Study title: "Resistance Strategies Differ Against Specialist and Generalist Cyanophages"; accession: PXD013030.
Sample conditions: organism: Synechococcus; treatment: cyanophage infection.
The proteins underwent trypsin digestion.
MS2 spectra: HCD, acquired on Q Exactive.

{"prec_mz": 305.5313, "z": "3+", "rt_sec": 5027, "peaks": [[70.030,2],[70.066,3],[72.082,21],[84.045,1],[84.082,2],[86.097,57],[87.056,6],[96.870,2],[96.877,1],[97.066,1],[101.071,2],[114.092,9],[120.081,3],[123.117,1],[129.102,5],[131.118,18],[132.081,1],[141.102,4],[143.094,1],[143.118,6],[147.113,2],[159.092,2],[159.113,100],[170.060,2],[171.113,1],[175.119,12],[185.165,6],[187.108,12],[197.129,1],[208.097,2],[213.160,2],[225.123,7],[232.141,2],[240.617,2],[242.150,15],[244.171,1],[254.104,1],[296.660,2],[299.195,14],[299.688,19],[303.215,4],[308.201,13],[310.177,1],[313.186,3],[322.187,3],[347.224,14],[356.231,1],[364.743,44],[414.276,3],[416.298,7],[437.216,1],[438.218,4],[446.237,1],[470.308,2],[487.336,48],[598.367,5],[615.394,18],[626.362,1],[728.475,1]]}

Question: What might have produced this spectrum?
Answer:
1. SVLQALKR (prob. 99%)

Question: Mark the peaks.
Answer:
imm(V) 72.08
imm(Q-NH3) 84.05
imm(K-NH3) 84.08
imm(L/I) 86.10
imm(Q) 101.07
a2 159.11
y1 175.12
internal VL-CO 185.17
b2 187.11
internal VL 213.16
internal LQ 242.15
y4++ 244.17
y5-NH3++ 299.69
y2 303.22
y5++ 308.20
internal LQA 313.19
y6-NH3++ 356.23
y6++ 364.74
y7++ 414.28
y3 416.30
y4-NH3 470.31
y4 487.34
y5-NH3 598.37
y5 615.39
y6 728.48